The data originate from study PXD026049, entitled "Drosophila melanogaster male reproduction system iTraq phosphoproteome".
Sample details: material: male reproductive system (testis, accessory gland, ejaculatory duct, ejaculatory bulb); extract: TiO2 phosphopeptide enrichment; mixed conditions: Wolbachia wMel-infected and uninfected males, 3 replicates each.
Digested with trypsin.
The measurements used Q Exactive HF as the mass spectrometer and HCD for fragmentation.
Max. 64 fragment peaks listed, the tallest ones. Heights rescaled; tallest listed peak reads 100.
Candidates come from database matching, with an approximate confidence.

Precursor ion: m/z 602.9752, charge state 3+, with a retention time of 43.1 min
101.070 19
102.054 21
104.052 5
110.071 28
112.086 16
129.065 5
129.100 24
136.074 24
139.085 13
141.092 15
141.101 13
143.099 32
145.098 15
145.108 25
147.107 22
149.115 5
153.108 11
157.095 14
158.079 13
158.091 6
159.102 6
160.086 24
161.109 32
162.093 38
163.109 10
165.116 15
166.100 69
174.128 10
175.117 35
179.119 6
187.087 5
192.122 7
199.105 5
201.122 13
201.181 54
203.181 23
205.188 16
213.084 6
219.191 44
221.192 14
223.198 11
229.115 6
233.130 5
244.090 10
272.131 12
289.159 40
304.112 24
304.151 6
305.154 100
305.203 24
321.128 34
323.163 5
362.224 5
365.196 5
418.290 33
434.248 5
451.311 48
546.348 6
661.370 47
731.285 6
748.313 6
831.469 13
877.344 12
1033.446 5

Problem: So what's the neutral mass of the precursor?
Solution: The calculation (m/z − 1.00728) × 3 returns 1805.904 Da.

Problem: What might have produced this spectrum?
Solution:
- [iTRAQ8plex]-LQDIGVENTEDNR, 0.99

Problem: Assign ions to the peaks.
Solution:
mz,ion
175.117,y(1)
289.159,y(2)
748.313,y(6)
877.344,y(7)
1033.446,y(9)
418.290,b(1)
546.348,b(2)
661.370,b(3)
831.469,b(5)
158.091,y(1)-NH3
272.131,y(2)-NH3
731.285,y(6)-NH3
101.070,immonium Q
102.054,immonium E
112.086,immonium R-NH3

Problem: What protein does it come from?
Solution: Fructose-bisphosphate aldolase (Ald1, P07764), residues 44 to 56; number of other genes with the same peptide: 3.

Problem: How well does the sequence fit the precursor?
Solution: The computed m/z is 602.9760; the error is therefore -1.4 ppm.